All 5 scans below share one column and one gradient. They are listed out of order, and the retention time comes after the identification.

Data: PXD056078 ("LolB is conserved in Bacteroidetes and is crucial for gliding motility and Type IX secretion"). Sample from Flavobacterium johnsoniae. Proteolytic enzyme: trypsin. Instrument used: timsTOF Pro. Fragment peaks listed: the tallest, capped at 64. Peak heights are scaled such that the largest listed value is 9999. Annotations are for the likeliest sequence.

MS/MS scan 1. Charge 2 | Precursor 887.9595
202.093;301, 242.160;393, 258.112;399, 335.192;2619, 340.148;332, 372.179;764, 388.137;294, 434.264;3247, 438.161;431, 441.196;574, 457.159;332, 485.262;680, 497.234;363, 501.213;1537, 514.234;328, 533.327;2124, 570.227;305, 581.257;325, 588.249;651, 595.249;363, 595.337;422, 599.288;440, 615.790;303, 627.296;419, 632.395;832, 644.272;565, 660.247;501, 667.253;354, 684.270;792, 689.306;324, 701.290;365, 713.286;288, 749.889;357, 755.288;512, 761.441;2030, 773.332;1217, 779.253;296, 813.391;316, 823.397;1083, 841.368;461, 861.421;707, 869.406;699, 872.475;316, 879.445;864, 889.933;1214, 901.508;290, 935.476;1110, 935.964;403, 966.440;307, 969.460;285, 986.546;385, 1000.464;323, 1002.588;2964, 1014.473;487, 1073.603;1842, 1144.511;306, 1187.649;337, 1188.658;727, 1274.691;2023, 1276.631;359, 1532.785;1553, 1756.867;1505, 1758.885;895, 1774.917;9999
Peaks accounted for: 335.192 y3 +STK, 434.264 y4 +V, 533.327 y5 +V, 632.395 y6 +V, 761.441 y7 +E, 1002.588 y9 +LQ, 1073.603 y10 +A, 1187.649 y11 +N, 1274.691 y12 +S, 1532.785 y14 +EE, 372.179 b3 +IEE, 501.213 b4 +E, 588.249 b5 +S, 773.332 b7 +NA, 1014.473 b9 +LQ, 872.475 y8-NH3, 684.270 b6-H2O, 879.445 precursor-NH3^2, 388.137 internal EEE
Possible peptides:
1. IEEESNALQEVVVSTK: 99%
Eluted at 35.9 min

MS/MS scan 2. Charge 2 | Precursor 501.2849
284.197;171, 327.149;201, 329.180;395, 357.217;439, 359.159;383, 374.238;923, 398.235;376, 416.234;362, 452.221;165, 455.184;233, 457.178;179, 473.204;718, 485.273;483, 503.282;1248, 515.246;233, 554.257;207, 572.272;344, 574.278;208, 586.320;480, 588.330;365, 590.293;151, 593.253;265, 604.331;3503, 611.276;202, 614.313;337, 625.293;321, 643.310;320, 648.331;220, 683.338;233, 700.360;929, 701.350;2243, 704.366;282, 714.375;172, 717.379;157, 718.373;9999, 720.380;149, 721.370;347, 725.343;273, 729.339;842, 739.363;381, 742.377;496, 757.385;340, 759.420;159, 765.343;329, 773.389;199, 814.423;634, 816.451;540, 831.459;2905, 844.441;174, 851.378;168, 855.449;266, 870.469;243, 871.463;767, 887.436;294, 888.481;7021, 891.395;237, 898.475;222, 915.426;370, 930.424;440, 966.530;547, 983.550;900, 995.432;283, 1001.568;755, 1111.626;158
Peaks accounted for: 374.238 y3 +QVK, 503.282 y4 +E, 604.331 y5 +T, 718.373 y6 +N, 831.459 y7 +I, 416.234 y7^2, 888.481 y8 +G, 284.197 b3 +LGI, 398.235 b4 +N, 855.449 b8, 357.217 y3-NH3, 485.273 y4-H2O, 586.320 y5-H2O, 700.360 y6-H2O, 701.350 y6-NH3, 814.423 y7-NH3, 870.469 y8-H2O, 871.463 y8-NH3, 739.363 b7-NH3, 1001.568 precursor, 329.180 internal INT, 359.159 internal TEQ
Possible peptides:
1. LGINTEQVK: 99%
Eluted at 22.1 min

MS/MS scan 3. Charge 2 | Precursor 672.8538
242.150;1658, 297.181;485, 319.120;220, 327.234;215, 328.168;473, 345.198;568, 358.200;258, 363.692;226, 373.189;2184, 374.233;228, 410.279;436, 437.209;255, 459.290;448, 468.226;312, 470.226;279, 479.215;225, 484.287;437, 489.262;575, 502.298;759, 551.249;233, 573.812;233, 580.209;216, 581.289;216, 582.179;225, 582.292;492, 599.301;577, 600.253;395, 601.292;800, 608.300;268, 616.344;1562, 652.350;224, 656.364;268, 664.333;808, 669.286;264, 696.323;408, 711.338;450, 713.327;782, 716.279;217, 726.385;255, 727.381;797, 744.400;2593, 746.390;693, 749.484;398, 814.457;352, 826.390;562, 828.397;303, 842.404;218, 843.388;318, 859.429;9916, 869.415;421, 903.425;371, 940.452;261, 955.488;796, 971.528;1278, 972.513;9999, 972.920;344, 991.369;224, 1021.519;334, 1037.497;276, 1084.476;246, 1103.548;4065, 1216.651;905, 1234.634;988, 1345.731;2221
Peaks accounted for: 374.233 y3 +NIK, 502.298 y4 +Q, 616.344 y5 +N, 744.400 y6 +Q, 859.429 y7 +D, 972.513 y8 +I, 1103.548 y9 +M, 1216.651 y10 +L, 242.150 b3 +GAL, 373.189 b4 +M, 601.292 b6 +ID, 843.388 b8 +QN, 484.287 y4-H2O, 727.381 y6-NH3, 842.404 y7-NH3, 955.488 y8-NH3, 711.338 b7-H2O, 826.390 b8-NH3, 345.198 a4, 664.333 precursor-NH3^2
Possible peptides:
1. GALMIDQNQNIK: 99%
Eluted at 27.7 min

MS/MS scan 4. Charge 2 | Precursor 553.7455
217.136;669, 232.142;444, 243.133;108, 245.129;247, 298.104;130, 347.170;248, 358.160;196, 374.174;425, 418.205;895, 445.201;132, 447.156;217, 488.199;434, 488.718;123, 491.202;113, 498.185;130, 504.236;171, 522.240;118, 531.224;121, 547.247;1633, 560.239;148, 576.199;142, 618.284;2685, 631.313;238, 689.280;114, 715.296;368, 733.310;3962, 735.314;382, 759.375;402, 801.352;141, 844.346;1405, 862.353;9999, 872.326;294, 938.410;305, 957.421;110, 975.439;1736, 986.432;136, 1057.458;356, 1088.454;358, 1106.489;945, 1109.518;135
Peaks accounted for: 232.142 y2 +GR, 347.170 y3 +D, 418.205 y4 +A, 547.247 y5 +E, 618.284 y6 +A, 733.310 y7 +D, 862.353 y8 +E, 975.439 y9 +I, 245.129 b2 +MI, 374.174 b3 +E, 560.239 b5 +DA, 689.280 b6 +E, 715.296 y7-H2O, 844.346 y8-H2O, 957.421 y9-H2O, 217.136 a2, 243.133 internal IE, 358.160 internal IED
Possible peptides:
1. MIEDAEADGR: 99%
Eluted at 14.6 min

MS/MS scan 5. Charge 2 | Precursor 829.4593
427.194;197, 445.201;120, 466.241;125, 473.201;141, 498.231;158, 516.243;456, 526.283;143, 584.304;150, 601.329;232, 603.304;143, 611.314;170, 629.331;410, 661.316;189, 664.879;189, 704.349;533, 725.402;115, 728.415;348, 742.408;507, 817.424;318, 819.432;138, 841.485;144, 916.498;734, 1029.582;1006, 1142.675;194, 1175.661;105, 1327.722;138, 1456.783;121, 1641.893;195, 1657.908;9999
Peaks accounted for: 466.241 y3 +YQR, 603.304 y4 +H, 704.349 y5 +T, 817.424 y6 +I, 916.498 y7 +V, 1029.582 y8 +I, 1142.675 y9 +I, 1327.722 y11 +NA, 728.415 y12^2 +K, 445.201 b4, 516.243 b5 +A, 629.331 b6 +I, 742.408 b7 +I, 841.485 b8 +V, 427.194 b4-H2O, 498.231 b5-H2O, 611.314 b6-H2O, 1175.661 b11-NH3, 601.329 a6, 1657.908 precursor
Possible peptides:
1. SDKNAIIVITHYQR: 99%
Eluted at 27.3 min